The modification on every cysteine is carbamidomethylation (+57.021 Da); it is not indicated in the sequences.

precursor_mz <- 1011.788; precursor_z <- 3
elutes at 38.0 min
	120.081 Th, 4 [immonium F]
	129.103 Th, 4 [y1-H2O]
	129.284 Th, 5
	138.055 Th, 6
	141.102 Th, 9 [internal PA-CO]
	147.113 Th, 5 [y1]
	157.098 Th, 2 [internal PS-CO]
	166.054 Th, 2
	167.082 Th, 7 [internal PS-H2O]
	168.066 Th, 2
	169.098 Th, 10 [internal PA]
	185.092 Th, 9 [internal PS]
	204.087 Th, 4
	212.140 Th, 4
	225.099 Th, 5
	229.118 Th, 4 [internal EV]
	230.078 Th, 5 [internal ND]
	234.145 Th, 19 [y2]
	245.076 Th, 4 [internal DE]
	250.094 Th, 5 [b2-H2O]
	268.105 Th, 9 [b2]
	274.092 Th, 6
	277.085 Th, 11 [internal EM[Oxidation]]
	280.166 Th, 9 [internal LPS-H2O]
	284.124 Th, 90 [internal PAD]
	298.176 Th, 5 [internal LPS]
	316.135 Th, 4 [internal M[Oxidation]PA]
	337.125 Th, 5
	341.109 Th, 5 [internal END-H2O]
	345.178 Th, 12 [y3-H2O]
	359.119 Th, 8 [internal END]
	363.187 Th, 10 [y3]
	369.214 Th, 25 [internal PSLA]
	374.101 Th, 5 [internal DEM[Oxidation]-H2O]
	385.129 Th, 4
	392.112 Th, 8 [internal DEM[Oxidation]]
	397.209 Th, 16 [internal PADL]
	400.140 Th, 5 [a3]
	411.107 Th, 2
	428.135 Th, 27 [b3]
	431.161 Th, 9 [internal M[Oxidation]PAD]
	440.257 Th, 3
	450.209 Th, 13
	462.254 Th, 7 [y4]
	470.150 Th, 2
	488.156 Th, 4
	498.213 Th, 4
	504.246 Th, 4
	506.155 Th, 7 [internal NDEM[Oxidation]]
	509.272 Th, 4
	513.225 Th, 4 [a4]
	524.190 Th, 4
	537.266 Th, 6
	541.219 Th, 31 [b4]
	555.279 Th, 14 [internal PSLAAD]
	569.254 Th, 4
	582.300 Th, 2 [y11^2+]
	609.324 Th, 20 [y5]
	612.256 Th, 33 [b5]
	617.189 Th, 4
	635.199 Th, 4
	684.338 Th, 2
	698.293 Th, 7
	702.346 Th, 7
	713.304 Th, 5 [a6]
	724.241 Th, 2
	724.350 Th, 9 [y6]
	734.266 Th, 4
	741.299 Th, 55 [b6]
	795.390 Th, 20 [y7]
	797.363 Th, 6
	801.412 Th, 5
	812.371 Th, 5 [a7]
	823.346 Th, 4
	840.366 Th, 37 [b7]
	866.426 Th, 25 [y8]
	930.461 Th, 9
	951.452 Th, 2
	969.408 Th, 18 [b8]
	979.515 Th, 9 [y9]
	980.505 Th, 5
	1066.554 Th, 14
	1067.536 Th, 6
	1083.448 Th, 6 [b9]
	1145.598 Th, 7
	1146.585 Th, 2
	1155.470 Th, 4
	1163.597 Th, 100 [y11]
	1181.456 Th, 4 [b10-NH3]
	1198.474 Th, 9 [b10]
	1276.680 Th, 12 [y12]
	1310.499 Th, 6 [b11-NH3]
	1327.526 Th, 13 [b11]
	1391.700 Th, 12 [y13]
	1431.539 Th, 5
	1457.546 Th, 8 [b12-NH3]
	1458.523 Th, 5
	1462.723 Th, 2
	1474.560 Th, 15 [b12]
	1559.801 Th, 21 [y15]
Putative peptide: [Carbamyl]-SHCIAEVENDEM[Oxidation]PADLPSLAADFVESK
P(correct): 90%
Also possible: n/a
Elemental formula: C127H197N33O49S2
Theoretical neutral mass: 3032.3379 Da
Intensity explained: 81%
Bonds covered: 23 of 26
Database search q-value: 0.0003
Protein match: Albumin (ALB, P02768)
Species: Homo sapiens
Precursor neutral mass: 3032.342 Da

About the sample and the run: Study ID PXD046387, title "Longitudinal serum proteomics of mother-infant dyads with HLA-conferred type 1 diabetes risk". The material is from Homo sapiens. Serum proteomes were profiled longitudinally in mother-infant dyads with HLA-conferred type 1 diabetes susceptibility, where infants were weaned to extensively hydrolyzed or regular infant formula. Maternal samples were taken in pregnancy, at delivery and postpartum, and infant samples from cord blood onward, to study feeding effects, dyad correlations and perinatal and age-related changes. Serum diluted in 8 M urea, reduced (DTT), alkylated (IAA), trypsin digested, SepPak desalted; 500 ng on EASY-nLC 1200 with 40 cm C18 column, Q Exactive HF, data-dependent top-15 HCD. Sample conditions: material: serum; clinical group: HLA-conferred type 1 diabetes risk. Protease for the digest: trypsin. Tandem mass spectra were obtained on Q Exactive HF by means of HCD fragmentation.